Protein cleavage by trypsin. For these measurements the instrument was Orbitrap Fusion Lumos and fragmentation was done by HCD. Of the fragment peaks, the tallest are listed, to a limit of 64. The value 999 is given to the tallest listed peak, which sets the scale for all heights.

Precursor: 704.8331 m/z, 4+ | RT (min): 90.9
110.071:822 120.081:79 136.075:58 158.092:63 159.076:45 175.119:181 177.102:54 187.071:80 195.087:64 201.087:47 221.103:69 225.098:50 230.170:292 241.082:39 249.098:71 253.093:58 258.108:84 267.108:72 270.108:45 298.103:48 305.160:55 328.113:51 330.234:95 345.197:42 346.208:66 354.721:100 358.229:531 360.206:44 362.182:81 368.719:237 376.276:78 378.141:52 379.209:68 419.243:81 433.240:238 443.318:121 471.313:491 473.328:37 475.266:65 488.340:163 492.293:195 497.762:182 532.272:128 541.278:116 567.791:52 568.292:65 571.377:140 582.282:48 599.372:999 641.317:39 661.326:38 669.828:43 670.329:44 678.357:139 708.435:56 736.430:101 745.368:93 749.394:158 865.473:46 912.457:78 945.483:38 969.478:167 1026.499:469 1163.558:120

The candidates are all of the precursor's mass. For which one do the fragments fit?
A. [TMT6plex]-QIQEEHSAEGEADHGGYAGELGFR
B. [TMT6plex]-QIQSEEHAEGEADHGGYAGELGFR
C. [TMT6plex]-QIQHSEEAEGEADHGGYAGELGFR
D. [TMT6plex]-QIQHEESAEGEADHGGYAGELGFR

Best fit: D

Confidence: secure
Fragment ions:
b3 599.372
H immonium 110.071
b1 358.229
b2 471.313
y10 1026.499
cleaved tag 230.170
b5++ 433.240
b4++ 368.719
y4 492.293
b6++ 497.762
y1 175.119
y9 969.478
y7 749.394
a3 571.377
y6 678.357
b7-H2O++ 532.272
a2 443.318
y11 1163.558
b7++ 541.278
b4 736.430
a1 330.234
int AEG 258.108
y3-NH3 362.182
int EG 187.071
F immonium 120.081
y8 912.457
int HE 267.108
int HE-H2O 249.098
y3 379.209
y4-NH3 475.266
b8-H2O++ isotope 568.292
int HG 195.087
y1-NH3 158.092
Y immonium 136.075
int DH 253.093
a4 708.435
y2-NH3 305.160
b8-H2O++ 567.791
int DH-CO 225.098
y11++ 582.282
int AE 201.087
b5 865.473
int SA 159.076
b4-NH3++ 360.206
b10++ isotope 670.329
b10++ 669.828
b9++ 641.317
y6-NH3 661.326